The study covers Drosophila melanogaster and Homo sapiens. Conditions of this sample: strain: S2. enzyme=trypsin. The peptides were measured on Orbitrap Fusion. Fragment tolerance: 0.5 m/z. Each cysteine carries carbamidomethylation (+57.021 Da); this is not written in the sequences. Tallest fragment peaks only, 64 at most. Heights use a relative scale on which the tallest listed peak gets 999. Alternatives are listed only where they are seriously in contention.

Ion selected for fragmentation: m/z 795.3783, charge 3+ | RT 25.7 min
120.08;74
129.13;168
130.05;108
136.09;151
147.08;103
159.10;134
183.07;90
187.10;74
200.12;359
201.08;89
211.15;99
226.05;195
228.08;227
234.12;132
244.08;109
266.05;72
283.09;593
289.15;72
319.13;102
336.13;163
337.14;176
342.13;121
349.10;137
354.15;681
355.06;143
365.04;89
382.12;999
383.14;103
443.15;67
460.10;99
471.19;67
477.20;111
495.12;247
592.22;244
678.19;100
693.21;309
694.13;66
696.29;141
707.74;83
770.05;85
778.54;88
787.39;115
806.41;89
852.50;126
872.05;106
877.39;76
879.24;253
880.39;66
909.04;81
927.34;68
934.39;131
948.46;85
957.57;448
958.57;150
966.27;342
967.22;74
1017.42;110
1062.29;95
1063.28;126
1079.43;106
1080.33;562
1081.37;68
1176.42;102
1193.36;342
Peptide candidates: {"NLNEPLMTYQYHSDFIEAAK": "99%"}
Modified residues: none | Calculated monoisotopic mass: 2383.1154 Da | Mass error: -1.0 ppm | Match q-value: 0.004 | Taxon: Drosophila melanogaster
Marked peaks:
F immonium: 120.08
y1-H2O+: 129.13
Y immonium: 136.09
y1+: 147.08
a2+ or y2-H2O+: 200.12
b2-NH3+: 211.15
b2+: 228.08
y5++: 266.05
y3+: 289.15
b3+: 342.13
a4+: 443.15
b4+: 471.19
y6+: 678.19
y14++: 852.50
y15++: 909.04
b15++: 927.34
y16++: 957.57
y9+: 1017.42
y18++: 1079.43